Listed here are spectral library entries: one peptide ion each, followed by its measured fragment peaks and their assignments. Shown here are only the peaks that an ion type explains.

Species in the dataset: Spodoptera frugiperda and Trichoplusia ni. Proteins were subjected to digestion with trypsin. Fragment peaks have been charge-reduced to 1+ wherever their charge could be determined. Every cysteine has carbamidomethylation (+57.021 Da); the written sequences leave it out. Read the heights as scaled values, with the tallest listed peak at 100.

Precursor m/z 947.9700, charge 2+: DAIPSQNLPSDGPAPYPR
> 1056.511 | 100 "y(10)"
> 757.399 | 57 "y(7)"
> 1595.785 | 21 "y(15)"
> 427.194 | 19 "int(PSQN)"
> 540.279 | 17 "int(PSQNL)"
> 1283.637 | 14 "y(12)"
> 175.119 | 12 "y(1)"
> 1169.595 | 12 "y(11)"
> 532.288 | 11 "y(4)"
> 272.172 | 10 "y(2)"
> 313.150 | 9 "int(PSQ)"
> 295.140 | 9 "int(PSQ-H2O)"
> 187.071 | 8 "b(2)"
> 330.141 | 6 "int(SQN)"
> 266.149 | 6 "int(PAP)"
> 1498.733 | 5 "y(14)"
> 216.098 | 5 "int(SQ)"
> 1038.500 | 5 "y(10)-H2O"
> 185.092 | 5 "int(PS)"
> 959.461 | 4 "y(9)"
> 243.109 | 4 "int(QN)"
> 700.380 | 4 "y(6)"
> 159.077 | 4 "a(2)"
> 136.075 | 4 "Y immonium"
> 167.082 | 3 "int(PS-H2O)"
> 157.097 | 3 "int(PS-CO)"
> 300.158 | 3 "b(3)"
> 255.146 | 3 "y(2)-NH3"
> 1578.749 | 2 "y(15)-NH3"
> 228.134 | 2 "int(NL)"
> 356.191 | 2 "int(QNL)"
Probability correct: 0.99

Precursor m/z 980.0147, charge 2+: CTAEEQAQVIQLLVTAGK
> 376.219 | 100 "y(4)"
> 315.111 | 69 "b(3)-H2O"
> 262.085 | 65 "b(2)"
> 333.121 | 64 "b(3)"
> 204.134 | 51 "y(2)"
> 475.288 | 51 "y(5)"
> 942.597 | 45 "y(9)"
> 462.167 | 42 "b(4)"
> 275.171 | 40 "y(3)"
> 244.074 | 40 "b(2)-H2O"
> 234.090 | 35 "a(2)"
> 588.372 | 31 "y(6)"
> 129.102 | 30 "y(1)-H2O"
> 1240.766 | 29 "y(12)"
> 701.454 | 28 "y(7)"
> 201.087 | 28 "int(AE)"
> 1041.666 | 28 "y(10)"
> 829.516 | 27 "y(8)"
> 133.043 | 25 "a(1)"
> 147.113 | 24 "y(1)"
> 1169.728 | 23 "y(11)"
> 242.150 | 22 "int(IQ)"
> 355.233 | 21 "int(IQL)"
> 173.092 | 19 "int(TA)"
> 330.128 | 18 "int(AEE)"
> 454.303 | 17 "int(VIQL)"
> 341.218 | 17 "int(QVI)"
> 201.123 | 16 "int(VT)"
> 591.208 | 15 "b(5)"
> 200.103 | 14 "int(QA)"
> 186.124 | 14 "y(2)-H2O"
> 240.097 | 13 "int(EQ-H2O)"
> 130.086 | 13 "y(1)-NH3"
> 258.109 | 13 "int(EQ)"
> 173.128 | 13 "int(VT-CO)"
> 259.093 | 12 "int(EE)"
> 1368.833 | 12 "y(13)"
> 183.113 | 12 "int(VT-H2O)"
> 328.160 | 12 "int(QAQ)"
> 812.491 | 12 "y(8)-NH3"
Probability correct: 0.99